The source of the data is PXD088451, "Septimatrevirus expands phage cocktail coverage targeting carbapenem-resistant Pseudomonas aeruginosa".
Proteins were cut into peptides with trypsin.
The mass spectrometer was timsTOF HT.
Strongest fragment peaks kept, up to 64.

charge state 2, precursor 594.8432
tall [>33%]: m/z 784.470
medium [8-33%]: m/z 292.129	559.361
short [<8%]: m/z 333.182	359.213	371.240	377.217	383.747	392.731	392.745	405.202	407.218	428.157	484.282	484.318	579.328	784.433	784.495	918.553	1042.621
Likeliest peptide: FSGLPQLLSAR
Confidence: 90%
Formula: C54H89N15O15; Calculated monoisotopic mass: 1187.6663 Da; Mass error: +4.7 ppm; Bonds covered: 4 of 10; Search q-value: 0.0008; Precursor neutral mass: 1187.672 Da
Marked peaks: 333.18: y3, 559.36: y5, 784.47: y7, 392.73: y7++, 292.13: b3